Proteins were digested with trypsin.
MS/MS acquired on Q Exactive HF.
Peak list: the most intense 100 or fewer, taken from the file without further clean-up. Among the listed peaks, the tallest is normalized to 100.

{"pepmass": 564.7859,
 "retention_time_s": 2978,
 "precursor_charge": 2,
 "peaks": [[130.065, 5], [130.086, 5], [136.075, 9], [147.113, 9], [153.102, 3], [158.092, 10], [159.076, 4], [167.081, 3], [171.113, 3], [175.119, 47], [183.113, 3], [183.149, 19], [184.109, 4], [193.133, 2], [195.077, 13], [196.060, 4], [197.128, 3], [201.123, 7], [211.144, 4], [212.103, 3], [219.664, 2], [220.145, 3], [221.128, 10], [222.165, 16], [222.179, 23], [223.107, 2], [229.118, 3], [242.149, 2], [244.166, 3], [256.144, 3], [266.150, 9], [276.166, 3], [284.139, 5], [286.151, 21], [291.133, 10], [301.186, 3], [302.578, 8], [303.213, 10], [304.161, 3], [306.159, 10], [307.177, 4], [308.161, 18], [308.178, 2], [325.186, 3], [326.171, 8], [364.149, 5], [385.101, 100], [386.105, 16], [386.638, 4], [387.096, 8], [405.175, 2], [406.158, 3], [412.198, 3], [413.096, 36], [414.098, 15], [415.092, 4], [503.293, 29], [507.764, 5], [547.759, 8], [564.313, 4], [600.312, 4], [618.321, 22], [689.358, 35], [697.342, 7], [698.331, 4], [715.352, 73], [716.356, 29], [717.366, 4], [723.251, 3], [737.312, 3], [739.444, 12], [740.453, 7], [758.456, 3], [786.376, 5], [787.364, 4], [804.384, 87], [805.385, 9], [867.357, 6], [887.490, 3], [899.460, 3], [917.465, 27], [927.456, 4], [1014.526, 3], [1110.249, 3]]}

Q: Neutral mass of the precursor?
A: 1127.557 Da, the result of (m/z minus 1.00728) times 2.

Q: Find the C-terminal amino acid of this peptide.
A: R, that is, arginine.

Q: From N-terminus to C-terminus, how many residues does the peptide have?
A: 10 residues.

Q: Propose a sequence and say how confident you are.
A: NPLDADNLTR
Chance of being right: 99%

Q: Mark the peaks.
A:
175.119: y1
276.166: y2
503.293: y4
618.321: y5
689.358: y6
804.384: y7
917.465: y8
1014.526: y9
507.764: y9(2+)
212.103: b2
325.186: b3
158.092: y1-NH3
600.312: y5-H2O
786.376: y7-H2O
787.364: y7-NH3
899.460: y8-H2O
195.077: b2-NH3
307.177: b3-H2O
308.161: b3-NH3
184.109: a2
326.171: internal PLD
805.385: y7 isotope

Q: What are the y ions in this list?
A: y1, y2, y4, y5, y6, y7, y8 and y9.

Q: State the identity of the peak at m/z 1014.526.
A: The peak at m/z 1014.526 is assigned to y9, which represents the last 9 residues (PLDADNLTR), charge 1+.

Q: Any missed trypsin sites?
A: Zero.